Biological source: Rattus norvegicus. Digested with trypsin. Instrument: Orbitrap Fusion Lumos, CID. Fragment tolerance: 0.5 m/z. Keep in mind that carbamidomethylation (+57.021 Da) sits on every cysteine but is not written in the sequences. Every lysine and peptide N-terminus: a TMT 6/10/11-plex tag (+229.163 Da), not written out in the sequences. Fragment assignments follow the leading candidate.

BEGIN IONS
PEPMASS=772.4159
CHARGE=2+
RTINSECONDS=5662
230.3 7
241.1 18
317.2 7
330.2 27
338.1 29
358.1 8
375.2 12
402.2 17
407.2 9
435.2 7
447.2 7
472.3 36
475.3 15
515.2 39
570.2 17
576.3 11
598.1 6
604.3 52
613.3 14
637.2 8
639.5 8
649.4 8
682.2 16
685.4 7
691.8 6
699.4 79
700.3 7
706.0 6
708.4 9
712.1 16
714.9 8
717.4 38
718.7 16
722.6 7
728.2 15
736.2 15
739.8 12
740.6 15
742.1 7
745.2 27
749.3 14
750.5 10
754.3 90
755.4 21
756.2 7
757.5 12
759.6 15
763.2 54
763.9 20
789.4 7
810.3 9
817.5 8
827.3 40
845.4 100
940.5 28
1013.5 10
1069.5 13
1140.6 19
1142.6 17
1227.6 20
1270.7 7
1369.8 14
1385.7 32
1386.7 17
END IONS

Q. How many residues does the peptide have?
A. A total of 12 residues.

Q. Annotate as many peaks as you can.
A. y3 +QVR 402.2; y6 +PAE 699.4; y7 +Q 827.3; y8 +I 940.5; y9 +E 1069.5; y10 +A 1140.6; y11 +S 1227.6; b1 +S 317.2; b3 +SA 475.3; b4 +E 604.3; b5 +I 717.4; b6 +Q 845.4; b8 +PA 1013.5; b9 +E 1142.6; b10 +Q 1270.7; b11 +V 1369.8; y7-17 810.3; a3 447.2; a4 576.3; a6 817.5; prec-18^2+ 763.2

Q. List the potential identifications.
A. SSAEIQPAEQVR [very strong]

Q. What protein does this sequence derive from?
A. Erythrocyte membrane protein band 4.1-like 2 (Epb41l2, A0A0G2K162), residues 153 to 164.

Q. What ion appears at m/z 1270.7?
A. m/z 1270.7 is identified as b10, representing the first 10 residues (SSAEIQPAEQ), charge 1+.

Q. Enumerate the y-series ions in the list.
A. y3, y6, y7, y8, y9, y10 and y11.

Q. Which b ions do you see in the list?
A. b1, b3, b4, b5, b6, b8, b9, b10 and b11.